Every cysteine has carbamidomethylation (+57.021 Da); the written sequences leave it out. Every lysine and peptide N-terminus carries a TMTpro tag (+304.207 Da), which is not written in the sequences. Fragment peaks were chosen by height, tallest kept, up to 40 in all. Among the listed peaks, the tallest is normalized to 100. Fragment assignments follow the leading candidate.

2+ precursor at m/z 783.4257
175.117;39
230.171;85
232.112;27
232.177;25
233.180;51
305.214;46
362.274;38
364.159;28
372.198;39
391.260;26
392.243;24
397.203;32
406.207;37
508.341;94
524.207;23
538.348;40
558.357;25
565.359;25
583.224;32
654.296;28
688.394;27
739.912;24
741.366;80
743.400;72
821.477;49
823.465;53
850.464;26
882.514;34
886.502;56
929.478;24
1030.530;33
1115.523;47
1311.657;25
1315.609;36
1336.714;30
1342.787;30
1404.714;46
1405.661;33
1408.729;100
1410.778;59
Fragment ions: 508.341 [y2], 823.465 [y4], 392.243 [b1], 743.400 [b4], 929.478 [b5], 1115.523 [b7], 305.214 [tag ion]
Assignment: SSTYWEGK - 98%
Mods: only the fixed ones; Chemical formula: C59[13C]14H110N12[15N]4O21; Backbone bonds with an ion: 5 of 7; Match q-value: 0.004; Protein's organism: Homo sapiens; Order not shown by the fragments: S2-Y4

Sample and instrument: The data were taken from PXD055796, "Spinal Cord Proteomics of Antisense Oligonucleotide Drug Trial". Sample from Homo sapiens. Experimental condition: run type: fraction series; material: spinal cord tissue; extract: high-pH reversed-phase peptide fraction; fraction: 86. The proteins underwent trypsin digestion. Instrument: Orbitrap Astral (fragmentation by HCD).